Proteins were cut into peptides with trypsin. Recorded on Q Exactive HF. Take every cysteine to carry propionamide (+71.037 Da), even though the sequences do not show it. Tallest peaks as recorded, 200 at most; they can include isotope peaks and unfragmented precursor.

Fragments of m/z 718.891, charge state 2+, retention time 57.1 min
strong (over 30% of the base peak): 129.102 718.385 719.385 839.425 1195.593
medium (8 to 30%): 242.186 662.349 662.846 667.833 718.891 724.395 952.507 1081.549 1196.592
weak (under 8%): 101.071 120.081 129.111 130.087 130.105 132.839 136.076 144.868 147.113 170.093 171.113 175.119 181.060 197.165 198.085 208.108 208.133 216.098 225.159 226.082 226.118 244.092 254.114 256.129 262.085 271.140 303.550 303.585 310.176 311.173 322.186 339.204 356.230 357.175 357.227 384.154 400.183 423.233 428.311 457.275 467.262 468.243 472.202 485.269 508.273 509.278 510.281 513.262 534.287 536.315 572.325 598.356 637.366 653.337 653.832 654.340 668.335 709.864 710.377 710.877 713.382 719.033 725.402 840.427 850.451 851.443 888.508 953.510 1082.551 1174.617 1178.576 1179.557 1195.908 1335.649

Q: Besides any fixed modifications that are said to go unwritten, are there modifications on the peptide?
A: Modifications to report: none.

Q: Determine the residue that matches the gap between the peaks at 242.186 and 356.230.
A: The gap equals 114.044 and corresponds to asparagine (N), which has a residue mass of 114.043.

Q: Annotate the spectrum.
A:
imm. F: 120.081
imm. R: 129.111
y1: 175.119
int. NE-CO: 216.098
b2-NH3: 225.159
int. NE-H2O: 226.082
b2: 242.186
int. NE: 244.092
y2: 322.186
b3-NH3: 339.204
b3: 356.230
int. NEI: 357.175
y3: 423.233
a4: 457.275
b4-H2O: 467.262
b4-NH3: 468.243
int. NEID: 472.202
b4: 485.269
y4: 536.315
b5: 598.356
y5: 637.366
y11-H2O++: 653.337
y11-NH3++: 653.832
y11-NH3++ isotope: 654.340
y11++: 662.349
y11++ isotope: 662.846
precursor-NH3++: 710.377
precursor-NH3++ isotope: 710.877
b6: 713.382
precursor++: 718.891
y6: 724.395
y6 isotope: 725.402
y7: 839.425
y7 isotope: 840.427
y8: 952.507
y8 isotope: 953.510
y9: 1081.549
y9 isotope: 1082.551
y10-NH3: 1178.576
y10: 1195.593
y10 isotope: 1196.592

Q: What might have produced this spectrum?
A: IKNEIDSTLTFR - 99%

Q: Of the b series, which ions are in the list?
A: b2, b3, b4, b5 and b6.

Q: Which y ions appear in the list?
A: y1, y2, y3, y4, y5, y6, y7, y8, y9, y10 and y11.